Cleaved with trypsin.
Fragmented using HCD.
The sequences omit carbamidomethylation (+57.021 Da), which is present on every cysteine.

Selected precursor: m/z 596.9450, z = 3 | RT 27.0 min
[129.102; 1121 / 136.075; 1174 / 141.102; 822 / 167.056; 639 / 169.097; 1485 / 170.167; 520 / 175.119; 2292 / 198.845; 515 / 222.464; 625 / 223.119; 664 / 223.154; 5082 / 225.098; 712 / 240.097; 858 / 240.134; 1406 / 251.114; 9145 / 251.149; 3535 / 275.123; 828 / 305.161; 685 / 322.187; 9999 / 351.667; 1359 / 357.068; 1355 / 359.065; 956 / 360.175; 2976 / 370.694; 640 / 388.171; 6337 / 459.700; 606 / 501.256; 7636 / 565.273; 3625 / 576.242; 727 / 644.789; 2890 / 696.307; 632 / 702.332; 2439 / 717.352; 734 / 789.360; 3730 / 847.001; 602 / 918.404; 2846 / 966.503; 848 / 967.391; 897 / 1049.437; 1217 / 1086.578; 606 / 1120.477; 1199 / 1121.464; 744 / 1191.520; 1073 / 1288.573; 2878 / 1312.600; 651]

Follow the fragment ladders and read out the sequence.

The uncharged mass of the precursor at m/z 596.9450 (3+) is 1787.813 Da.

y-ion ladder, read starting at the C-terminus, from H2O plus a proton (19.018):
y1 175.119: +156.101 = R
y2 322.187: +147.068 = F
y4 565.273: +243.086 = a gap that could be D + Q, or E + N, or G + W
y5 702.332: +137.059 = H
y6 789.360: +87.028 = S
y7 918.404: +129.044 = E
y8 1049.437: +131.033 = M
y9 1120.477: +71.040 = A
y10 1191.520: +71.043 = A
y11 1288.573: +97.053 = P
Subtract the last y ion from the whole peptide (MH+): 500.25 = an unread stretch

Reading from the N-terminal end, the b series starts at a proton (1.007):
b2 251.114: +250.107 = a gap that could be S + Y
b3 388.171: +137.057 = H
b4 501.256: +113.085 = L/I

These steps get as far as [gap 250.107]HLPAAMESH[gap 243.086]FR, leaving the gaps open. L is written for L/I.

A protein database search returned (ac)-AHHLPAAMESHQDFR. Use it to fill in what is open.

Gap 250.107 -> (ac)-AH (250.107)
Gap 243.086 -> QD (243.086)
Whole peptide: calculated 1787.816 Da, measured 1787.813.

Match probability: 0.99
Peaks accounted for:
322.187  y2+
251.114  b2+
501.256  b4+
388.171  b3+
223.154  HL-CO internal
789.360  y6+
565.273  y4+
251.149  HL internal
360.175  a3+
644.789  y11++
1288.573  y11+
918.404  y7+
702.332  y5+
175.119  y1+
169.097  PA internal
240.134  PAA internal
351.667  y5++
1049.437  y8+
1120.477  y9+
1191.520  y10+
275.123  HH internal
141.102  PA-CO internal
225.098  SH internal
305.161  y2-NH3+
223.119  a2+
370.694  b7++